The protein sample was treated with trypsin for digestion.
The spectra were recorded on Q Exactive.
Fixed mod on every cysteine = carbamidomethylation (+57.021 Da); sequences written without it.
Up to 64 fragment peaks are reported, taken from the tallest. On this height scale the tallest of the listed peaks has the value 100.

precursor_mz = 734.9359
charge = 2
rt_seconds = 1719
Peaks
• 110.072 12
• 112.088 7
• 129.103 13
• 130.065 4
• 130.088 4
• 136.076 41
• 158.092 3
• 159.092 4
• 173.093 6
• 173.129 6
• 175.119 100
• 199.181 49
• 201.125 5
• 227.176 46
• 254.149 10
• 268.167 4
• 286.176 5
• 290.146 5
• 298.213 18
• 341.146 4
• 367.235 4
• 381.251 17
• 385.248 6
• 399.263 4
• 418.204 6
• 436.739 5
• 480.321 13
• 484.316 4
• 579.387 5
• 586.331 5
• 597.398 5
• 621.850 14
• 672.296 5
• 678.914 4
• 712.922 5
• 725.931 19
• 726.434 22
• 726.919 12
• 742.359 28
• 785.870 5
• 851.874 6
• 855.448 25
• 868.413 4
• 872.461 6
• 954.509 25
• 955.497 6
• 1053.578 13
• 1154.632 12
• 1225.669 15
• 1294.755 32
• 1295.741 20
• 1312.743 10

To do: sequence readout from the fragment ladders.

Neutral mass 1467.857 Da (precursor m/z 734.9359, 2+).

y ions: C-terminus first, starting mass water plus a proton (19.018):
y1 175.119: +156.101 = R
y2 290.146: +115.027 = D
y3 418.204: +128.058 = Q
Delta mass, final y ion to intact peptide (MH+): 1050.66 = an unread stretch

From a start of one proton (1.007), the b ions read from the N-terminal end:
b2 227.176: +226.169 = a gap consistent with L/I + L/I
b3 298.213: +71.037 = A
b4 399.263: +101.050 = T
b6 597.398: +198.135 = a gap consistent with V + V
b(n) 1294.755: +697.357 = an unread stretch
MH+ - H2O - last b ion: 156.10 = R

b 597.398 plus y 418.204 differs from the neutral mass plus two protons by 454.27 = an unread stretch

Putting the steps together: {226.169}AT{198.135}{454.27}QDR. This is not a full sequence.

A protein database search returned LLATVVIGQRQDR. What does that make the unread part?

- LL: calculated 226.168, observed 226.169
- VV: calculated 198.137, observed 198.135
- IGQR: calculated 454.265, observed 454.27
Total: 1467.852 Da calculated, 1467.857 Da from the precursor.

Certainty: very strong
Peak annotations: imm(R-NH3) = 112.088, y1-NH3 = 158.092, internal AT = 173.093, internal TV-CO = 173.129, y1 = 175.119, a2 = 199.181, internal TV = 201.125, b2 = 227.176, internal LAT-H2O = 268.167, internal LAT = 286.176, y2 = 290.146, b3 = 298.213, b4-H2O = 381.251, internal LATV = 385.248, b4 = 399.263, y3 = 418.204, y7++ = 436.739, b5-H2O = 480.321, b6-H2O = 579.387, y10++ = 586.331, b6 = 597.398, y11++ = 621.850, precursor-H2O++ = 725.931, precursor-H2O++ 13C = 726.434, y6-NH3 = 742.359, y7-NH3 = 855.448, y8-NH3 = 954.509, y9-NH3 = 1053.578, y10-NH3 = 1154.632, y11-NH3 = 1225.669, b12 = 1294.755